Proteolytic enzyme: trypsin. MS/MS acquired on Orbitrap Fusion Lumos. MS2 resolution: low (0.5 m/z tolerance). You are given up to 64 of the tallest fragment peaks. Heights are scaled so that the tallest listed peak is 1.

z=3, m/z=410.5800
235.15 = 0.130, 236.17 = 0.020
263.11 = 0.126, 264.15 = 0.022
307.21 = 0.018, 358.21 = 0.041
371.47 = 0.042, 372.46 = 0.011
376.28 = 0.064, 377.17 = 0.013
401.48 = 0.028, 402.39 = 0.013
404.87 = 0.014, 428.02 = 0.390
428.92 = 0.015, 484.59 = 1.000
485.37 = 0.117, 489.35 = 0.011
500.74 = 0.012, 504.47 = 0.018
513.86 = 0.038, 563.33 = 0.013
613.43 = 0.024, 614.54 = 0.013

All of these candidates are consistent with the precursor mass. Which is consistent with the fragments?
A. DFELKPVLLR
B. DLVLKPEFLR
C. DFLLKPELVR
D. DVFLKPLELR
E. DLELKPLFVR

Answer: C (DFLLKPELVR).

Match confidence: 0.99
Annotated peaks: 613.43 = y(5), 371.47 = y(6)++, 428.02 = y(7)++, 484.59 = y(8)++, 263.11 = b(2), 376.28 = b(3), 235.15 = a(2), 377.17 = b(3) isotope